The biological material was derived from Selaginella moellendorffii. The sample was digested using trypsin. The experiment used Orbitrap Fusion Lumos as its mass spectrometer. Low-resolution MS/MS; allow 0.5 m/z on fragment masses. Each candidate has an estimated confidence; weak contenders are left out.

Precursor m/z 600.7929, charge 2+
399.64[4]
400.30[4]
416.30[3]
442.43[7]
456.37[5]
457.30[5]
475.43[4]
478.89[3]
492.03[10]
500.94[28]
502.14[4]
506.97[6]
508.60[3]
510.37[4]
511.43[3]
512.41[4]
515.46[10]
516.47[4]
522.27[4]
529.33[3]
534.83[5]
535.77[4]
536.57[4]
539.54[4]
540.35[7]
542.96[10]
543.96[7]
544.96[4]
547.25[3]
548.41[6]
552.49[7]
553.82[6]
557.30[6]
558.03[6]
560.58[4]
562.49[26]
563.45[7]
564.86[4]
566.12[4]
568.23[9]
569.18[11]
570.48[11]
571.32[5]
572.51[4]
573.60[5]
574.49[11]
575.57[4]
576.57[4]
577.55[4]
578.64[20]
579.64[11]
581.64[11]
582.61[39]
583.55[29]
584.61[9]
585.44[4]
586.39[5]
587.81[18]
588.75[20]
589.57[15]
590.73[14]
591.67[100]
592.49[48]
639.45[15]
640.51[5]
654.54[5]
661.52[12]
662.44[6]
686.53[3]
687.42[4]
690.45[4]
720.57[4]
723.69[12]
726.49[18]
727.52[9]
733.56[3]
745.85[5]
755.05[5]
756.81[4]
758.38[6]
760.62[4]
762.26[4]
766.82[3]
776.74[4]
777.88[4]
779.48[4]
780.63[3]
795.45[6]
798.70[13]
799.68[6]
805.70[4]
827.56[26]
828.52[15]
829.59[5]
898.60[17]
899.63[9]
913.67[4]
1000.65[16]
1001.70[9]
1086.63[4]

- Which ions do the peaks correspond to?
  475.43: y3
562.49: y4
661.52: y5
798.70: y6
913.67: y7
1000.65: y8
500.94: y8 2+
540.35: b5
639.45: b6
726.49: b7
591.67: precursor-H2O 2+
563.45: y4 isotope
640.51: b6 isotope
662.44: y5 isotope
727.52: b7 isotope
799.68: y6 isotope
1001.70: y8 isotope

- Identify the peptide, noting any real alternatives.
  SLSDHVSNWR 99%